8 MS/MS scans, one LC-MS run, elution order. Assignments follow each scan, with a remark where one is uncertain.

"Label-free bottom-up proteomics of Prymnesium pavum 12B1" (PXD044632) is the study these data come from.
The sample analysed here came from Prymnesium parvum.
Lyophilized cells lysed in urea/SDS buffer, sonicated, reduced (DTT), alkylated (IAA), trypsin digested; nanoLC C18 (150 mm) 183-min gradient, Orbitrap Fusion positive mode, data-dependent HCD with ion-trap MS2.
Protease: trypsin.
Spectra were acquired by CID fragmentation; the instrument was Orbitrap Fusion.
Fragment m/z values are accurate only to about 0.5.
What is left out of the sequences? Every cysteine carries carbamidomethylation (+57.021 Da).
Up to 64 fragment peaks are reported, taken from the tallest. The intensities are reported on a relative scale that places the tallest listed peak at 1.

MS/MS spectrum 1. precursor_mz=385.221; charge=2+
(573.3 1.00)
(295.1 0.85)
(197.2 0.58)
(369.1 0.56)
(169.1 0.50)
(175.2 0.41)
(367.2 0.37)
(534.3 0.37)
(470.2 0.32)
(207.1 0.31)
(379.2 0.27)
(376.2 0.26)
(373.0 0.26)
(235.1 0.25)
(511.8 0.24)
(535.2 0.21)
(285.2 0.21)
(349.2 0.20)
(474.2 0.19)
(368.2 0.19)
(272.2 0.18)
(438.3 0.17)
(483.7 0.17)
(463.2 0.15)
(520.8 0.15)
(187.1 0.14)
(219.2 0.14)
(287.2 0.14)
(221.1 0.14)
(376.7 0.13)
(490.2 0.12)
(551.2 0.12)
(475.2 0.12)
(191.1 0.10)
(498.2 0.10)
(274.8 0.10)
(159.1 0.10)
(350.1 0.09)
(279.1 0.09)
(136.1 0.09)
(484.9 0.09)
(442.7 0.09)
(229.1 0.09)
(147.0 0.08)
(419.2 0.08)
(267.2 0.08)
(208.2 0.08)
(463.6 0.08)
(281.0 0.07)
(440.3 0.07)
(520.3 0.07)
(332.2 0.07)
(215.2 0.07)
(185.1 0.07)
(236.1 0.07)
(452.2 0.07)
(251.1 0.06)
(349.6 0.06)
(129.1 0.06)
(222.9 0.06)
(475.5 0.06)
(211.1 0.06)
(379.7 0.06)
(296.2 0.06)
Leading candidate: no peptide assigned

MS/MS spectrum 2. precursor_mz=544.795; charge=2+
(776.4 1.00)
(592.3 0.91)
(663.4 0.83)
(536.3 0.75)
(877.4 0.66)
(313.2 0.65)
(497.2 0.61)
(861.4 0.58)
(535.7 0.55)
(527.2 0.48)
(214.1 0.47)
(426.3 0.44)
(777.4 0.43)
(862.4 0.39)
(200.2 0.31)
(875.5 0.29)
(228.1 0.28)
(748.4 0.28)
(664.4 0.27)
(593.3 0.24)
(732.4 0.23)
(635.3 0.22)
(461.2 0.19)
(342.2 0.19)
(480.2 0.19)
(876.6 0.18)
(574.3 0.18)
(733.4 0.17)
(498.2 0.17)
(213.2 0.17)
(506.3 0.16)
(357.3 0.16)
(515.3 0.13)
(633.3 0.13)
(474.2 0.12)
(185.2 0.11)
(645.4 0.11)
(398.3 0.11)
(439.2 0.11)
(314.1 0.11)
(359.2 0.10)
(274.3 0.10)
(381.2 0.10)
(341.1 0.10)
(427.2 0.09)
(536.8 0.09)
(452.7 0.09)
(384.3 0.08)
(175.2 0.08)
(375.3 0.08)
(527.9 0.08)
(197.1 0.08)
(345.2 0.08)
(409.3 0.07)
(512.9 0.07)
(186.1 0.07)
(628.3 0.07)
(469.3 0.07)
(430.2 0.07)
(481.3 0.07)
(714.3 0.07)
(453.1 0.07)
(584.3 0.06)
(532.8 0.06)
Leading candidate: not identified

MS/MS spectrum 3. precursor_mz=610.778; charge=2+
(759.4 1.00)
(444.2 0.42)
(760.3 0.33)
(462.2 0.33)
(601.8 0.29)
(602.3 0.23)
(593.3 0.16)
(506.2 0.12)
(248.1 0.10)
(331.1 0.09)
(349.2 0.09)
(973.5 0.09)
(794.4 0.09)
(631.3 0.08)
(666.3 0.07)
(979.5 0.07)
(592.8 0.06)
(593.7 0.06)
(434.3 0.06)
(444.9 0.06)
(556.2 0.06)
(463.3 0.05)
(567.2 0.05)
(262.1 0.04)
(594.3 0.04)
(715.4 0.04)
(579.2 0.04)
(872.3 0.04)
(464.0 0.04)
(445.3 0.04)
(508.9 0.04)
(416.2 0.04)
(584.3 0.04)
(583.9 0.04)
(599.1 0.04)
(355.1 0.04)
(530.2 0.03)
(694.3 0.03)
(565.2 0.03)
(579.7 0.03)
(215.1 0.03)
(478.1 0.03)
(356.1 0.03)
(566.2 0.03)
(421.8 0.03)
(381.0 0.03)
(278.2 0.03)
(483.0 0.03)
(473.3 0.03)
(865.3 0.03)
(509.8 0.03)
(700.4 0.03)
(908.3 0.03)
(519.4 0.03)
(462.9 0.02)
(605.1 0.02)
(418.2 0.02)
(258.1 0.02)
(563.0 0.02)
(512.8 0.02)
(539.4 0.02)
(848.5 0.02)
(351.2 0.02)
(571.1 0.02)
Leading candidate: SCTIPGVEDSR, 0.95
Formula: C48H81N15O20S
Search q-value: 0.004
Fragment ions:
(759.4 1.00) y7+
(444.2 0.42) b4-H2O+
(760.3 0.33) y7+ M+1
(462.2 0.33) b4+
(601.8 0.29) prec-H2O++
(602.3 0.23) none
(593.3 0.16) none
(506.2 0.12) y4+
(248.1 0.10) b2+
(331.1 0.09) b3-H2O+
(349.2 0.09) b3+
(973.5 0.09) y9+
(794.4 0.09) none
(631.3 0.08) none
(666.3 0.07) none
(979.5 0.07) none
(592.8 0.06) none
(593.7 0.06) none
(434.3 0.06) a4+
(444.9 0.06) none
(556.2 0.06) none
(463.3 0.05) none
(567.2 0.05) none
(262.1 0.04) y2+
(594.3 0.04) none
(715.4 0.04) b7+
(579.2 0.04) none
(872.3 0.04) none
(464.0 0.04) none
(445.3 0.04) none
(508.9 0.04) none
(416.2 0.04) none
(584.3 0.04) none
(583.9 0.04) none
(599.1 0.04) none
(355.1 0.04) none
(530.2 0.03) none
(694.3 0.03) none
(565.2 0.03) none
(579.7 0.03) none
(215.1 0.03) none
(478.1 0.03) none
(356.1 0.03) none
(566.2 0.03) none
(421.8 0.03) none
(381.0 0.03) none
(278.2 0.03) none
(483.0 0.03) none
(473.3 0.03) none
(865.3 0.03) none
(509.8 0.03) none
(700.4 0.03) none
(908.3 0.03) none
(519.4 0.03) none
(462.9 0.02) none
(605.1 0.02) none
(418.2 0.02) none
(258.1 0.02) none
(563.0 0.02) none
(512.8 0.02) none
(539.4 0.02) none
(848.5 0.02) none
(351.2 0.02) none
(571.1 0.02) none

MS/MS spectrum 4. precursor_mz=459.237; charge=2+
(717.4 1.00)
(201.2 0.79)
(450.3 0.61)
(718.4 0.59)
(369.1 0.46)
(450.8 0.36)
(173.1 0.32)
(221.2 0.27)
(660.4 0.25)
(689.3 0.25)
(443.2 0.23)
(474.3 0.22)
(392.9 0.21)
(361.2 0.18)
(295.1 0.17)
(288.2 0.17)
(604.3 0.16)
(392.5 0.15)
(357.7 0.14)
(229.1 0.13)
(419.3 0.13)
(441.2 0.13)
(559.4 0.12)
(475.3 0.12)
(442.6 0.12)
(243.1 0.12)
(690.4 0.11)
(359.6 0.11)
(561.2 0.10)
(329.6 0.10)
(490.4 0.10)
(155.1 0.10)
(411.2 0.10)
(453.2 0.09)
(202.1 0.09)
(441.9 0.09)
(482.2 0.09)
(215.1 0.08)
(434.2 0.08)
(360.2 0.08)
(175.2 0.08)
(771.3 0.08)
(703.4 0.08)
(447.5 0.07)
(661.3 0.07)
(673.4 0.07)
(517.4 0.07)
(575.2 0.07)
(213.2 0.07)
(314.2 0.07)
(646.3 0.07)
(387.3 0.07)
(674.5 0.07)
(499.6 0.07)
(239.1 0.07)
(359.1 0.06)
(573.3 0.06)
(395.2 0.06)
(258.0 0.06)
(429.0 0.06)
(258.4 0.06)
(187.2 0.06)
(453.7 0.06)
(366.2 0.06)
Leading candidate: no peptide assigned

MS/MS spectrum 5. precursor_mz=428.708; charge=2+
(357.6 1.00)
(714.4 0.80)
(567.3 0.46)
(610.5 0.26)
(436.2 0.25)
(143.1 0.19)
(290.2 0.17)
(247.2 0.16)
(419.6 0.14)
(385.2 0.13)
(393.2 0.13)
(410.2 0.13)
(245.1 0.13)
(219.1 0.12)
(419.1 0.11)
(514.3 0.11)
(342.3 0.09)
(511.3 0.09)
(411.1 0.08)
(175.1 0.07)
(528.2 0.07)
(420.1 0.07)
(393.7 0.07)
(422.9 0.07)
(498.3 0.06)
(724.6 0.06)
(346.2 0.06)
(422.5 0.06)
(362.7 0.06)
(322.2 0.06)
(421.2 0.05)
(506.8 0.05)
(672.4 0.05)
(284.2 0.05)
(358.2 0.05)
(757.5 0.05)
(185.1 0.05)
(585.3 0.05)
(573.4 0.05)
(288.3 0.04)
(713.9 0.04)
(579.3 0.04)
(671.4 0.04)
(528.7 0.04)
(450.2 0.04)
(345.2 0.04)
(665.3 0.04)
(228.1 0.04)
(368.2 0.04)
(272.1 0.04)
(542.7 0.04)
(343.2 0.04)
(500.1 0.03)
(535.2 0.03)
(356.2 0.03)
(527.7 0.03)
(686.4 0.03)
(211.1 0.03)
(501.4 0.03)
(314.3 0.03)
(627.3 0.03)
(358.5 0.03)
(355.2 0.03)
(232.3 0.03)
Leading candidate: AAFMNFR, 0.90
Formula: C39H57N11O9S
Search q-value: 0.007
Fragment ions:
(357.6 1.00) y5++
(714.4 0.80) y5+
(567.3 0.46) y4+
(610.5 0.26) none
(436.2 0.25) y3+
(143.1 0.19) b2+
(290.2 0.17) b3+
(247.2 0.16) none
(419.6 0.14) prec-H2O++
(385.2 0.13) none
(393.2 0.13) y6++ or a4+
(410.2 0.13) none
(245.1 0.13) none
(219.1 0.12) none
(419.1 0.11) none
(514.3 0.11) none
(342.3 0.09) none
(511.3 0.09) none
(411.1 0.08) none
(175.1 0.07) y1+
(528.2 0.07) none
(420.1 0.07) none
(393.7 0.07) none
(422.9 0.07) none
(498.3 0.06) none
(724.6 0.06) none
(346.2 0.06) none
(422.5 0.06) none
(362.7 0.06) none
(322.2 0.06) y2+
(421.2 0.05) b4+
(506.8 0.05) none
(672.4 0.05) none
(284.2 0.05) none
(358.2 0.05) none
(757.5 0.05) none
(185.1 0.05) none
(585.3 0.05) none
(573.4 0.05) none
(288.3 0.04) none
(713.9 0.04) none
(579.3 0.04) none
(671.4 0.04) none
(528.7 0.04) none
(450.2 0.04) none
(345.2 0.04) none
(665.3 0.04) b6-NH3+
(228.1 0.04) none
(368.2 0.04) none
(272.1 0.04) b3-H2O+
(542.7 0.04) none
(343.2 0.04) none
(500.1 0.03) none
(535.2 0.03) b5+
(356.2 0.03) none
(527.7 0.03) none
(686.4 0.03) none
(211.1 0.03) none
(501.4 0.03) none
(314.3 0.03) none
(627.3 0.03) none
(358.5 0.03) none
(355.2 0.03) none
(232.3 0.03) none

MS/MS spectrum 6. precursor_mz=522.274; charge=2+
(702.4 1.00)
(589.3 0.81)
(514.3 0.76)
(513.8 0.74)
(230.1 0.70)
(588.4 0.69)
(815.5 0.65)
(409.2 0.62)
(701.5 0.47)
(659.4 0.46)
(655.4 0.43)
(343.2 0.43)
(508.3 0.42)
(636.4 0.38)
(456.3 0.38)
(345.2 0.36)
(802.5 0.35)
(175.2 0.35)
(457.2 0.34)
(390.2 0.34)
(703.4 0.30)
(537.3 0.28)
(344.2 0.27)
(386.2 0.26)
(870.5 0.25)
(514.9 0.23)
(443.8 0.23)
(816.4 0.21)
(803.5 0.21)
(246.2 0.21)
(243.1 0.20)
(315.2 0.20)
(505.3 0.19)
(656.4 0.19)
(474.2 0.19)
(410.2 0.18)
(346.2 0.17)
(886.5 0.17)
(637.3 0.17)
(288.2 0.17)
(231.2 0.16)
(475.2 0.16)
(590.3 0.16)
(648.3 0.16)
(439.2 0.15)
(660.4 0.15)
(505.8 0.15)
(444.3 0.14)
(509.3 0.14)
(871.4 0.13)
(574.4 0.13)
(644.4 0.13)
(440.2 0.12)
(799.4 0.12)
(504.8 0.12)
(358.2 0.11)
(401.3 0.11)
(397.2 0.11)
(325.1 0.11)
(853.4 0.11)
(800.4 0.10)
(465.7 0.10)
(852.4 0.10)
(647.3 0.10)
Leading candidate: IDDLLQGNR, 0.90
Formula: C43H74N14O16
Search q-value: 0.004
Fragment ions:
(702.4 1.00) none
(589.3 0.81) none
(514.3 0.76) none
(513.8 0.74) none
(230.1 0.70) none
(588.4 0.69) none
(815.5 0.65) y7+
(409.2 0.62) none
(701.5 0.47) none
(659.4 0.46) none
(655.4 0.43) none
(343.2 0.43) none
(508.3 0.42) none
(636.4 0.38) none
(456.3 0.38) none
(345.2 0.36) none
(802.5 0.35) none
(175.2 0.35) y1+
(457.2 0.34) none
(390.2 0.34) none
(703.4 0.30) none
(537.3 0.28) none
(344.2 0.27) none
(386.2 0.26) none
(870.5 0.25) none
(514.9 0.23) none
(443.8 0.23) none
(816.4 0.21) y7+ M+1
(803.5 0.21) none
(246.2 0.21) none
(243.1 0.20) none
(315.2 0.20) none
(505.3 0.19) none
(656.4 0.19) none
(474.2 0.19) y4+
(410.2 0.18) none
(346.2 0.17) none
(886.5 0.17) none
(637.3 0.17) none
(288.2 0.17) none
(231.2 0.16) none
(475.2 0.16) none
(590.3 0.16) none
(648.3 0.16) none
(439.2 0.15) b4-H2O+
(660.4 0.15) none
(505.8 0.15) none
(444.3 0.14) none
(509.3 0.14) none
(871.4 0.13) none
(574.4 0.13) none
(644.4 0.13) none
(440.2 0.12) none
(799.4 0.12) none
(504.8 0.12) none
(358.2 0.11) none
(401.3 0.11) none
(397.2 0.11) none
(325.1 0.11) none
(853.4 0.11) none
(800.4 0.10) none
(465.7 0.10) y8++
(852.4 0.10) b8-NH3+
(647.3 0.10) none

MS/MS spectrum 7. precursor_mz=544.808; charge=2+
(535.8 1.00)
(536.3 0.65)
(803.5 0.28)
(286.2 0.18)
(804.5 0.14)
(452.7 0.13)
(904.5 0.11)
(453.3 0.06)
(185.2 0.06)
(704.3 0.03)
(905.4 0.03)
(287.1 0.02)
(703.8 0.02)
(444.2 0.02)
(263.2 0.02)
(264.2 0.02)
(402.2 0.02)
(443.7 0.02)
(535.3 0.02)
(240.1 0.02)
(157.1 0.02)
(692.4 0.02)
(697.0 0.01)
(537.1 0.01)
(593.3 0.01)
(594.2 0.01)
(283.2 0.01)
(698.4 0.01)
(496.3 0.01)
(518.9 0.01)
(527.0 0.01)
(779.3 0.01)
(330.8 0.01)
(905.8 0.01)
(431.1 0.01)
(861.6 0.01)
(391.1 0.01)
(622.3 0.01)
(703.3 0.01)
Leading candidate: ALTPLPYWK, 0.55
Fragment ions:
(535.8 1.00) prec-H2O++
(536.3 0.65) none
(803.5 0.28) y6+
(286.2 0.18) b3+
(804.5 0.14) y6+ M+1
(452.7 0.13) y7++
(904.5 0.11) y7+
(453.3 0.06) none
(185.2 0.06) b2+
(704.3 0.03) none
(905.4 0.03) y7+ M+1
(287.1 0.02) none
(703.8 0.02) none
(444.2 0.02) none
(263.2 0.02) none
(264.2 0.02) none
(402.2 0.02) none
(443.7 0.02) none
(535.3 0.02) none
(240.1 0.02) none
(157.1 0.02) none
(692.4 0.02) none
(697.0 0.01) none
(537.1 0.01) none
(593.3 0.01) none
(594.2 0.01) none
(283.2 0.01) none
(698.4 0.01) none
(496.3 0.01) none
(518.9 0.01) none
(527.0 0.01) none
(779.3 0.01) none
(330.8 0.01) none
(905.8 0.01) none
(431.1 0.01) none
(861.6 0.01) none
(391.1 0.01) none
(622.3 0.01) none
(703.3 0.01) none

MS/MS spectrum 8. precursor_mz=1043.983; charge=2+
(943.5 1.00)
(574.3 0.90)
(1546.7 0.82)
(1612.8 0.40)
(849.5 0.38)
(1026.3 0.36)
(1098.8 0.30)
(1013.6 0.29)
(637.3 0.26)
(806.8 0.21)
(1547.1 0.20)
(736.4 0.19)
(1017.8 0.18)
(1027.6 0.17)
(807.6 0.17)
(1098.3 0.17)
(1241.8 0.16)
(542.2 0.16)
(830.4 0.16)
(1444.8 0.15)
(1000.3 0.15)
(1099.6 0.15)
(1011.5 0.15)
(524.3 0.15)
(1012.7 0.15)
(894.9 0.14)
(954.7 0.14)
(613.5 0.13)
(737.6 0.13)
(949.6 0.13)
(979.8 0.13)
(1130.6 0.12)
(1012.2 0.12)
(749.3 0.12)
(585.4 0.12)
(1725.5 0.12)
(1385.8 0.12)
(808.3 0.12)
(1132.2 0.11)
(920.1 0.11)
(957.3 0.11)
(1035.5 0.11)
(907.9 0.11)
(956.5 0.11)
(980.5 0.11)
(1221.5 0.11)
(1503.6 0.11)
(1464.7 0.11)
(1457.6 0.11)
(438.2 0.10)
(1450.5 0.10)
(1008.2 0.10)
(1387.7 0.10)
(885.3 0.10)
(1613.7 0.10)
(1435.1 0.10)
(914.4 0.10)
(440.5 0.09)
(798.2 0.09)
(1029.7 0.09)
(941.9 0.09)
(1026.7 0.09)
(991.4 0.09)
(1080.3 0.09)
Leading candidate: GNTSDPAGM(ox)YEVLVAGASGFK, 0.90
Formula: C90H139N23O32S
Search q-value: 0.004
Fragment ions:
(943.5 1.00) none
(574.3 0.90) none
(1546.7 0.82) none
(1612.8 0.40) y16+
(849.5 0.38) y9+
(1026.3 0.36) none
(1098.8 0.30) none
(1013.6 0.29) none
(637.3 0.26) y7+
(806.8 0.21) none
(1547.1 0.20) none
(736.4 0.19) y8+
(1017.8 0.18) none
(1027.6 0.17) none
(807.6 0.17) none
(1098.3 0.17) none
(1241.8 0.16) none
(542.2 0.16) none
(830.4 0.16) none
(1444.8 0.15) y14+
(1000.3 0.15) none
(1099.6 0.15) none
(1011.5 0.15) none
(524.3 0.15) none
(1012.7 0.15) none
(894.9 0.14) none
(954.7 0.14) none
(613.5 0.13) none
(737.6 0.13) none
(949.6 0.13) none
(979.8 0.13) none
(1130.6 0.12) none
(1012.2 0.12) none
(749.3 0.12) none
(585.4 0.12) none
(1725.5 0.12) none
(1385.8 0.12) none
(808.3 0.12) none
(1132.2 0.11) none
(920.1 0.11) none
(957.3 0.11) none
(1035.5 0.11) none
(907.9 0.11) y18++
(956.5 0.11) none
(980.5 0.11) none
(1221.5 0.11) b12-NH3+
(1503.6 0.11) b15-H2O+
(1464.7 0.11) none
(1457.6 0.11) none
(438.2 0.10) y4+
(1450.5 0.10) b14+
(1008.2 0.10) none
(1387.7 0.10) y13+
(885.3 0.10) none
(1613.7 0.10) y16+ M+1
(1435.1 0.10) none
(914.4 0.10) none
(440.5 0.09) none
(798.2 0.09) none
(1029.7 0.09) none
(941.9 0.09) none
(1026.7 0.09) none
(991.4 0.09) none
(1080.3 0.09) none